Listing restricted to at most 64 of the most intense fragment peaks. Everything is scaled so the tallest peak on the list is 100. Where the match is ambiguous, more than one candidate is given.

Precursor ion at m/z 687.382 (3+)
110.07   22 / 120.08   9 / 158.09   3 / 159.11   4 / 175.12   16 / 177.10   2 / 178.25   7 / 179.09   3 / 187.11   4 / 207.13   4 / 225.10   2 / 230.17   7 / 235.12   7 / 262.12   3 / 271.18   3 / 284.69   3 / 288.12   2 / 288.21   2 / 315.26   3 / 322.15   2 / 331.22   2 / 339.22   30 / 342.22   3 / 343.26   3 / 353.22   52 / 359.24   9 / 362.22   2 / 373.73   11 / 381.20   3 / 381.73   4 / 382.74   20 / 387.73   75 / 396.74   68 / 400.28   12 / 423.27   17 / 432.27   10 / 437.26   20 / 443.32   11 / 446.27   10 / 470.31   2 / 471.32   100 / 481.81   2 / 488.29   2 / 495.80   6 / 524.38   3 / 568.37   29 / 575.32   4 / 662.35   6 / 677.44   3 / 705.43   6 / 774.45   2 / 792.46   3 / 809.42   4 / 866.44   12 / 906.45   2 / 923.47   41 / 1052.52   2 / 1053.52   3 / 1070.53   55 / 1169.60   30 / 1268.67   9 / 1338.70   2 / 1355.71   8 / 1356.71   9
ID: [+229.1629]-IGAPHSVVFGGFSSEALR (prob. 99%)
Elemental formula: C91[13C]4H147N24[15N]O26 | Monoisotopic mass: 2059.1054 Da | Explained intensity: 85% | Bond coverage: 17 of 17 | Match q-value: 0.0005 | Protein's organism: Desulfitobacterium hafniense | Measured neutral mass: 2059.124 Da
Fragment annotation: y1 +R = 175.12 | y2 +L = 288.21 | y3 +A = 359.24 | y4 +E = 488.29 | y5 +S = 575.32 | y6 +S = 662.35 | y7 +F = 809.42 | y8 +G = 866.44 | y9 +G = 923.47 | y10 +F = 1070.53 | y11 +V = 1169.60 | y12 +V = 1268.67 | y13 +S = 1355.71 | b1 +[+229.1629]-I = 343.26 | b2 +G = 400.28 | b3 +A = 471.32 | b4 +P = 568.37 | b5 +H = 705.43 | b5(2+) = 353.22 | b6 +S = 792.46 | b6(2+) = 396.74 | b7(2+) +V = 446.27 | b8(2+) +V = 495.80 | y1-NH3 = 158.09 | y2-NH3 = 271.18 | y3-NH3 = 342.22 | y9-NH3 = 906.45 | y10-H2O = 1052.52 | y10-NH3 = 1053.52 | b6-H2O = 774.45 | b6-H2O(2+) = 387.73 | b7-H2O(2+) = 437.26 | a1 = 315.26 | a3 = 443.32 | a5 = 677.44 | internal-SV-CO = 159.11 | internal-SV = 187.11 | internal-PH-CO = 207.13 | internal-HS = 225.10 | internal-PH = 235.12 | internal-FGG = 262.12 | internal-SEA = 288.12 | internal-PHS = 322.15 | Imm-H = 110.07 | Imm-F = 120.08 | whole tag = 230.17 | y13 iso1 = 1356.71

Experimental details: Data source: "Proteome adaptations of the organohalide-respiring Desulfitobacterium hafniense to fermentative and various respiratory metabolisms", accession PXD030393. Source organism: Desulfitobacterium hafniense DCB-2. Sample conditions: strain: DCB-2; material: cells; extract: OFF-Gel peptide fraction; fraction: 09. Digest: trypsin. The measurements used Orbitrap Fusion Lumos as the mass spectrometer and HCD for fragmentation.